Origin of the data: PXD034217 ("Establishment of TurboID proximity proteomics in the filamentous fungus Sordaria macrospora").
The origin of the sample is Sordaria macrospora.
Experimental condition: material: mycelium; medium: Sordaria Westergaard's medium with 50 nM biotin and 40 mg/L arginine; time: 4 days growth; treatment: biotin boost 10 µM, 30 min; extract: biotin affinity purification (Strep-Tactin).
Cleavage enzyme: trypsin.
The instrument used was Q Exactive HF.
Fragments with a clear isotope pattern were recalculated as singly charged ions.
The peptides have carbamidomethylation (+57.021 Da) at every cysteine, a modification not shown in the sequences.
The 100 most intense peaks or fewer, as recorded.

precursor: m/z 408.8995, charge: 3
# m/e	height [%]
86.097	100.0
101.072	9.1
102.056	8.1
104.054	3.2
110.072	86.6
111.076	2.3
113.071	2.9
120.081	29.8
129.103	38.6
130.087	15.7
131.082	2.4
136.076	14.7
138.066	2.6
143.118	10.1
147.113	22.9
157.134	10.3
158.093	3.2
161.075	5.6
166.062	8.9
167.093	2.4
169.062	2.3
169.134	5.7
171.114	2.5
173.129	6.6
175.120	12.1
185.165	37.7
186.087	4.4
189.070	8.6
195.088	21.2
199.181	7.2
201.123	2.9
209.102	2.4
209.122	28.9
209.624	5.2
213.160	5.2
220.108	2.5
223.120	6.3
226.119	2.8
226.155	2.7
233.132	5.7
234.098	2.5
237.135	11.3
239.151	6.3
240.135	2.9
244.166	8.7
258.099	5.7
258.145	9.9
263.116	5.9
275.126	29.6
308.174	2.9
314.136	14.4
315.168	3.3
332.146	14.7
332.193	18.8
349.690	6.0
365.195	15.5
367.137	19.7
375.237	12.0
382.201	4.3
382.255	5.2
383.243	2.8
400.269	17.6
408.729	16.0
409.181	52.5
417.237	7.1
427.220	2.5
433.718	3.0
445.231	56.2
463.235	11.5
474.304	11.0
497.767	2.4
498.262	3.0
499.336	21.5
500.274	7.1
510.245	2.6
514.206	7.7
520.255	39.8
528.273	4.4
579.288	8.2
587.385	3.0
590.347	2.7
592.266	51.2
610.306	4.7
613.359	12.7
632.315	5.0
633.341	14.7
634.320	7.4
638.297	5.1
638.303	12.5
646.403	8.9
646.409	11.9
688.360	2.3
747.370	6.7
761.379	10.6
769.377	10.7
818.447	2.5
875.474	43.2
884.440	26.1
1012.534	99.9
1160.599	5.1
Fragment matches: [(147.113, "y1"), (244.166, "y2"), (400.269, "y3"), (499.336, "y4"), (646.403, "y5"), (818.447, "y7"), (875.474, "y8"), (1012.534, "y9"), (213.160, "b2"), (579.288, "b6"), (129.103, "y1-H2O"), (130.087, "y1-NH3"), (226.155, "y2-H2O"), (382.255, "y3-H2O"), (383.243, "y3-NH3"), (497.767, "y9-H2O(2+)"), (498.262, "y9-NH3(2+)"), (185.165, "a2"), (367.137, "int HGGD"), (86.097, "immonium L/I"), (110.072, "immonium H"), (120.081, "immonium F"), (111.076, "immonium H iso1")]
Peptide matches:
* IVHGGDFVRPK	very strong
Mods: none; Monoisotopic mass: 1223.6775 Da; Precursor error: -0.7 ppm; Bond coverage: 8 of 10; Organism: Sordaria macrospora; Precursor neutral mass: 1223.677 Da; Order taken from the database: I1-V2, G5-D6